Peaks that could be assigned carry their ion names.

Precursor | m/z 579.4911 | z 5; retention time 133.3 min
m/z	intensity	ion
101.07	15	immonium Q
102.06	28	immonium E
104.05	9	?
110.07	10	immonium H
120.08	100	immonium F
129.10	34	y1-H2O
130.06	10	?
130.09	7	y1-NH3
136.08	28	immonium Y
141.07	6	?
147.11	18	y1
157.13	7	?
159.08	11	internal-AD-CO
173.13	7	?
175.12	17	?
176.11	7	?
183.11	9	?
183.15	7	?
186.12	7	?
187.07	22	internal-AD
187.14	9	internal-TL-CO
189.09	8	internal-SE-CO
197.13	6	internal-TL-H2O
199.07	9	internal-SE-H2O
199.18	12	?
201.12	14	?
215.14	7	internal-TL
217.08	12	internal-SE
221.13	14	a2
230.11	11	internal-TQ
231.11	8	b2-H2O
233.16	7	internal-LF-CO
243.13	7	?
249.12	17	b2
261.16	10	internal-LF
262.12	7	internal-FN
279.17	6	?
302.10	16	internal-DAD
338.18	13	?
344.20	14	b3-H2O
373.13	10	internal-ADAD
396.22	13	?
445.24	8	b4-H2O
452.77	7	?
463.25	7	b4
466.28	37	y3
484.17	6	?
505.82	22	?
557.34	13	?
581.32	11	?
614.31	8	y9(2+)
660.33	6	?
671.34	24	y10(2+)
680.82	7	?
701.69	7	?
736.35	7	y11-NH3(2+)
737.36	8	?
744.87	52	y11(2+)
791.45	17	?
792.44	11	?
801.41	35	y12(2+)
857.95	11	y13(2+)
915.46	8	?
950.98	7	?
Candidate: FTLTQSEADADILFNFSHFKDYRK
How sure: probable, 90%
PTMs: none; Elemental formula: C133H193N33O40; Precursor error: +3.7 ppm; Share of listed intensity explained: 69%; Species: Homo sapiens

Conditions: Taxon: Homo sapiens. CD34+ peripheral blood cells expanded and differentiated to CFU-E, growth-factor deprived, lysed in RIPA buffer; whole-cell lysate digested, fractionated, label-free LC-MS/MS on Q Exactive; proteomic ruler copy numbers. Sample details: strain: primary erythroid progenitor (CFU-E) cells; material: whole cell lysate; clinical group: healthy donor; treatment: unstimulated, growth factor deprived; method: label-free LC-MS/MS, Q Exactive. The proteins underwent trypsin digestion. Fragmented by HCD.